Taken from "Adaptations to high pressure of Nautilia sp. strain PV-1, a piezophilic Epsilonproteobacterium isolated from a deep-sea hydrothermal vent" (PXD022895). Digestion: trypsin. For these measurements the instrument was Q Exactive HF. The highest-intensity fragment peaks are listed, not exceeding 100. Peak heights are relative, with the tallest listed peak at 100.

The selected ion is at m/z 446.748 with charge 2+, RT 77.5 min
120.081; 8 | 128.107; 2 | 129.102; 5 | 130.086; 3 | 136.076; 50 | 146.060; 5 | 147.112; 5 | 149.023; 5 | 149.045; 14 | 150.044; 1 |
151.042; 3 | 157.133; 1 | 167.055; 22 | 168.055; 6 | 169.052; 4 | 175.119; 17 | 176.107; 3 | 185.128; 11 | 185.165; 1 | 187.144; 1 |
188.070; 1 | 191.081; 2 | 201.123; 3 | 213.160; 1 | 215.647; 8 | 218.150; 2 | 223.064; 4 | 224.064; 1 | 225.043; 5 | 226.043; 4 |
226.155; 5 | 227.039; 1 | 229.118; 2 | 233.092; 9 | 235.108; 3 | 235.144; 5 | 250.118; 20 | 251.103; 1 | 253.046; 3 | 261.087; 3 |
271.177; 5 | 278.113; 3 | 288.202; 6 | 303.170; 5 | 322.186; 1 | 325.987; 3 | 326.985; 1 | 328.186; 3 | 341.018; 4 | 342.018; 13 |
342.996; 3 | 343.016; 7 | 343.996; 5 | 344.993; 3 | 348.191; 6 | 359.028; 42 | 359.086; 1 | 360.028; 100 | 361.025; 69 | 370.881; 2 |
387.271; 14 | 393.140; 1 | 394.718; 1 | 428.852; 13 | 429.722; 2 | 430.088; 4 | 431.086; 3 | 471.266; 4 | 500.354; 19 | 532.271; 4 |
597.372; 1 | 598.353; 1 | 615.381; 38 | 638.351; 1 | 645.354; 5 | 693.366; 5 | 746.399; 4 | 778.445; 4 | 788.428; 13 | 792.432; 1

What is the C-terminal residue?
It is arginine (R).

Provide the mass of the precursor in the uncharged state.
From (m/z − 1.00728) × 2 we get 891.481 Da.

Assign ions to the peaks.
{"175.119": "y1+", "288.202": "y2+", "387.271": "y3+", "500.354": "y4+", "615.381": "y5+", "778.445": "y6+", "278.113": "b2+", "393.140": "b3+", "271.177": "y2-NH3+", "597.372": "y5-H2O+", "598.353": "y5-NH3+", "261.087": "b2-NH3+", "250.118": "a2+", "328.186": "int DIV", "136.076": "immonium Y"}

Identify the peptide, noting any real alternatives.
NYDIVIR
Reliability: 0.99
Lower-ranked matches: n/a